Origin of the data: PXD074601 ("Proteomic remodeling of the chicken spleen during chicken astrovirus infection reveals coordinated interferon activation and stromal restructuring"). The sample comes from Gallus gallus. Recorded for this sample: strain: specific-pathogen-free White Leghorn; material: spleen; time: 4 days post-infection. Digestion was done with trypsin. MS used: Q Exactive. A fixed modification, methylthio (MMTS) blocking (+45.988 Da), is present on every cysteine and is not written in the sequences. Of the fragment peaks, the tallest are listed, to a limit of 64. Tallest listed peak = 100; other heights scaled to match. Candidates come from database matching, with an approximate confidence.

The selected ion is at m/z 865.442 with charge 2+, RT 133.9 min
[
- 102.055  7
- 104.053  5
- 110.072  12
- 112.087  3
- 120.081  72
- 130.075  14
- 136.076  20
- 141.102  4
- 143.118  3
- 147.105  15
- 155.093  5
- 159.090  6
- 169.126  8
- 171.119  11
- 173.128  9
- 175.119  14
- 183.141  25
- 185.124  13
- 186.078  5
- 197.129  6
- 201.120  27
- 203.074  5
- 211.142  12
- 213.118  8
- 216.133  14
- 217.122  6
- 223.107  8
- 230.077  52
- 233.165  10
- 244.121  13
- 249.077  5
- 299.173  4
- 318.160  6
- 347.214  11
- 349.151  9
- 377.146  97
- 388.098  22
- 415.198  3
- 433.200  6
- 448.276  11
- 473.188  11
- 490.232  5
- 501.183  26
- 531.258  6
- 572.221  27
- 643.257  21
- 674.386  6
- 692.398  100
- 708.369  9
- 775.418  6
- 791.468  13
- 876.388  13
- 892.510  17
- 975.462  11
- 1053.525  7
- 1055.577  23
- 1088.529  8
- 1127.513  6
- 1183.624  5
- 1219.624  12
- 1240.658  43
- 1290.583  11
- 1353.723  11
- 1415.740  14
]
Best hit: NDFIGQYTVPFTSLK
Posterior probability: 99%
Theoretical neutral mass: 1728.8723 Da
Share of listed intensity explained: 48%
Source protein: Phosphoinositide phospholipase C (PLCD1, A0A8V1A5Y9)
Species: Gallus gallus
Stretches of unproven order: N1-D2, P10-F11, T12-K15
Matched peaks:
[
- 102.055  7 = n/a
- 104.053  5 = n/a
- 110.072  12 = n/a
- 112.087  3 = n/a
- 120.081  72 = immonium F
- 130.075  14 = n/a
- 136.076  20 = immonium Y
- 141.102  4 = n/a
- 143.118  3 = n/a
- 147.105  15 = n/a
- 155.093  5 = n/a
- 159.090  6 = n/a
- 169.126  8 = n/a
- 171.119  11 = n/a
- 173.128  9 = n/a
- 175.119  14 = n/a
- 183.141  25 = n/a
- 185.124  13 = n/a
- 186.078  5 = n/a
- 197.129  6 = int VP
- 201.120  27 = n/a
- 203.074  5 = n/a
- 211.142  12 = n/a
- 213.118  8 = n/a
- 216.133  14 = n/a
- 217.122  6 = n/a
- 223.107  8 = n/a
- 230.077  52 = b(2)
- 233.165  10 = n/a
- 244.121  13 = n/a
- 249.077  5 = n/a
- 299.173  4 = int IGQ
- 318.160  6 = n/a
- 347.214  11 = n/a
- 349.151  9 = a(3)
- 377.146  97 = b(3)
- 388.098  22 = n/a
- 415.198  3 = n/a
- 433.200  6 = n/a
- 448.276  11 = y(4)
- 473.188  11 = n/a
- 490.232  5 = b(4)
- 501.183  26 = n/a
- 531.258  6 = n/a
- 572.221  27 = n/a
- 643.257  21 = n/a
- 674.386  6 = y(6)-18
- 692.398  100 = y(6)
- 708.369  9 = n/a
- 775.418  6 = n/a
- 791.468  13 = y(7)
- 876.388  13 = n/a
- 892.510  17 = y(8)
- 975.462  11 = n/a
- 1053.525  7 = n/a
- 1055.577  23 = y(9)
- 1088.529  8 = n/a
- 1127.513  6 = n/a
- 1183.624  5 = y(10)
- 1219.624  12 = n/a
- 1240.658  43 = y(11)
- 1290.583  11 = n/a
- 1353.723  11 = n/a
- 1415.740  14 = n/a
]